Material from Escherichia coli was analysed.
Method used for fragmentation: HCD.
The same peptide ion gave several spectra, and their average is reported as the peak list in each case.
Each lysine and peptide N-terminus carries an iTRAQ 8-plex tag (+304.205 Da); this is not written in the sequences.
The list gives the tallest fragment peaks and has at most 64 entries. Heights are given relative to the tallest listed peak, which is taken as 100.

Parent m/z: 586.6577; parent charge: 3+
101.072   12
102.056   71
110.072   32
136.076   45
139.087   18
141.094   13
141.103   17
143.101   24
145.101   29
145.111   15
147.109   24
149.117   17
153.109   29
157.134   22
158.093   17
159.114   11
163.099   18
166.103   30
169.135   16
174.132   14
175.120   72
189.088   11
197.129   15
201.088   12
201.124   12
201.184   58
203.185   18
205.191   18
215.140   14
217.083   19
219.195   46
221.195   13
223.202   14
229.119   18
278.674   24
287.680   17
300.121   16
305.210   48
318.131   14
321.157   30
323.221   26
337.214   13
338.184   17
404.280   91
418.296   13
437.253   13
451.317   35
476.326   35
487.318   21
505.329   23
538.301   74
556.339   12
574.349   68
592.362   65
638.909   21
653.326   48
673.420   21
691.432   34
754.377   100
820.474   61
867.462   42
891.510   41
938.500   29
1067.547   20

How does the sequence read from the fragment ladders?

Neutral precursor mass: 1756.951 Da, from m/z 586.6577 at charge 3+.

For the y series, read from the C-terminus and start from water plus a proton (19.018):
y1 175.120: +156.102 = R
y2 338.184: +163.064 = Y
y3 437.253: +99.069 = V
y4 538.301: +101.048 = T
y5 653.326: +115.025 = D
y6 754.377: +101.051 = T
y7 867.462: +113.085 = L/I
y8 938.500: +71.038 = A
y9 1067.547: +129.047 = E
From: last y ion; to: whole peptide (MH+); difference: 690.41 = a gap, left open

b ladder (N-terminus first), start = proton (1.007):
b1 404.280: +403.273 = V with the terminal +304.21
b2 505.329: +101.049 = T
b3 592.362: +87.033 = S
b4 691.432: +99.070 = V
b5 820.474: +129.042 = E
b6 891.510: +71.036 = A

Answer: the peptide is VTSVEAITDTVYR, with calculated mass 1756.951 Da. Telling L from I takes more than these masses.

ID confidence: 99%
Fragment annotation:
mz,ion
102.056,immonium E
136.076,immonium Y
158.093,y1-17
175.120,y1
189.088,int. TS
197.129,int. IT-18
201.088,int. EA
201.124,int. TV
215.140,int. IT
217.083,int. TD
229.119,int. VE
300.121,int. TDT-18
305.210,intact tag
318.131,int. TDT
321.157,y2-17
338.184,y2
404.280,b1
437.253,y3
487.318,b2-18
505.329,b2
538.301,y4
574.349,b3-18
592.362,b3
653.326,y5
673.420,b4-18
691.432,b4
754.377,y6
820.474,b5
867.462,y7
891.510,b6
938.500,y8
1067.547,y9